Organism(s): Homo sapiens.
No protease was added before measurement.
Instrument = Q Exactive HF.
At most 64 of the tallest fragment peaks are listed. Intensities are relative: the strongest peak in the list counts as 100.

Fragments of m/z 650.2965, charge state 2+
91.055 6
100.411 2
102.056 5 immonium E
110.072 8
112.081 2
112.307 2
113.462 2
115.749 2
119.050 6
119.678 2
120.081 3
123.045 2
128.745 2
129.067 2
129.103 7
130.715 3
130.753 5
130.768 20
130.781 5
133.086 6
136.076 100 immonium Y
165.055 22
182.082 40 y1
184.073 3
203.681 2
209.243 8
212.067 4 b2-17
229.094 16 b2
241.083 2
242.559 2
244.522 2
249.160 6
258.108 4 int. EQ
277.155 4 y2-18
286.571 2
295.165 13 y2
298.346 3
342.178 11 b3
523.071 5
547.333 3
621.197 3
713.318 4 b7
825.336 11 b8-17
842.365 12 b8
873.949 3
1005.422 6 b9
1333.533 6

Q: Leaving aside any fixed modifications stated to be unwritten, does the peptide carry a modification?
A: No modification to report.

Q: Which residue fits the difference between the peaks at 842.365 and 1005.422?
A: Taking the difference yields 163.057, in agreement with tyrosine (Y), residue mass 163.063.

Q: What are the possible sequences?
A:
- NNIGGEQEYLY [very high]

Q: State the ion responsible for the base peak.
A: m/z 136.076 is labelled immonium Y, which refers to the immonium ion of tyrosine.